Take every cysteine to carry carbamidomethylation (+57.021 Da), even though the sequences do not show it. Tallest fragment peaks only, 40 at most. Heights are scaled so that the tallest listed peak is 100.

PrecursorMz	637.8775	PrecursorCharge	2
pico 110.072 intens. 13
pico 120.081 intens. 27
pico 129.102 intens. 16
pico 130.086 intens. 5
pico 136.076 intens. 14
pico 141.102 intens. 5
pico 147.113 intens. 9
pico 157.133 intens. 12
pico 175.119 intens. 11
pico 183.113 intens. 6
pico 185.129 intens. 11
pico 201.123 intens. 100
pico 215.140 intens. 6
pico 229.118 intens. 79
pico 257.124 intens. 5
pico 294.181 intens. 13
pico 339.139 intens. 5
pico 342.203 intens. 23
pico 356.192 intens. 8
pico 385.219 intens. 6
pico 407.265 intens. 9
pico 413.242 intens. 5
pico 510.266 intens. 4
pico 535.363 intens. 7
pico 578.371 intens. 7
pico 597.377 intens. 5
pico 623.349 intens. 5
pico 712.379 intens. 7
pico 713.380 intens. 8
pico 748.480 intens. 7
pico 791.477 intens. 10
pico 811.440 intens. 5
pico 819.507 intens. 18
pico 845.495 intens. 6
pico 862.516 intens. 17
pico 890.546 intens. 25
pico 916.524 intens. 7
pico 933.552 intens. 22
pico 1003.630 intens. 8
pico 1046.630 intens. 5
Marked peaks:
120.081  imm F
129.102  y1-H2O
130.086  y1-NH3
147.113  y1
157.133  int. LA-CO
185.129  int. LA
201.123  a2
229.118  b2
257.124  int. AAN
294.181  y2
342.203  b3
356.192  int. AANV
385.219  int. NVK(carb)
407.265  y3
413.242  b4
578.371  y4
791.477  y6
845.495  y7-NH3
862.516  y7
916.524  y8-NH3
933.552  y8
1046.630  y9
Plausible peptides:
1. DLLAANVK(carb)IFK | 0.85
2. none of these | 0.15
Modifications: carbamylation on K8
Error: +0.8 ppm
Intensity explained: 72%
Bond coverage: 8 of 10
Precursor neutral mass: 1273.740 Da

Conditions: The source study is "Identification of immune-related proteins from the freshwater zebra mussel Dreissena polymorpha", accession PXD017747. This sample is of Dreissena polymorpha origin. Proteins were proteolysed with trypsin. The instrument used was Q Exactive HF.